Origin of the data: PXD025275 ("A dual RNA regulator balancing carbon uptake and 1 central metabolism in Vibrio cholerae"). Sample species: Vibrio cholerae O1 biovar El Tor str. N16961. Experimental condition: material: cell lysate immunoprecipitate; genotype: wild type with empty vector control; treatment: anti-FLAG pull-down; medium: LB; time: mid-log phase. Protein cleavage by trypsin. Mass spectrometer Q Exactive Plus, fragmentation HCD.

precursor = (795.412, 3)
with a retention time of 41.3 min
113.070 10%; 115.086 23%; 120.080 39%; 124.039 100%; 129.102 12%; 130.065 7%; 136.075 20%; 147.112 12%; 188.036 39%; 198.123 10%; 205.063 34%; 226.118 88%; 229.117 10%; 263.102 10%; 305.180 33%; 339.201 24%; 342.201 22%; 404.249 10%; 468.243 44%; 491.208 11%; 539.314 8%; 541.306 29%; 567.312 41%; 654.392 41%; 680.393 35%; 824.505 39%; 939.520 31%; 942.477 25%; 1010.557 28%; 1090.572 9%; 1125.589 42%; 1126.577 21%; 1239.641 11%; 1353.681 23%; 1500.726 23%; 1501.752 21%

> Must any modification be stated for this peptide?
Yes, the peptide is modified: oxidation on M2.

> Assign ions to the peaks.
* 120.080 = imm. F
* 129.102 = y1-18
* 147.112 = y1
* 205.063 = b2
* 305.180 = y3
* 339.201 = internal-PQI
* 342.201 = internal-IEV
* 404.249 = y4
* 468.243 = internal-PQIE
* 491.208 = internal-FDLD
* 541.306 = y5
* 567.312 = internal-PQIEV
* 654.392 = y6
* 680.393 = internal-PQIEVI
* 939.520 = y9
* 1010.557 = y10
* 1090.572 = y20^2+
* 1125.589 = y11

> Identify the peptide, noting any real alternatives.
GM[Oxidation]PQIEVIFDLDADGILHVSAK
Certainty: 99%
Alternative assignments: none

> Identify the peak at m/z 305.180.
The identity of the m/z 305.180 peak is y3: the last 3 residues (SAK), charge 1+.

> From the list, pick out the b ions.
b2.

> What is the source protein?
Chaperone protein DnaK (dnaK, O34241), residues 467 to 488.

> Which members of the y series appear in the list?
y1, y3, y4, y5, y6, y9, y10, y11 and y20.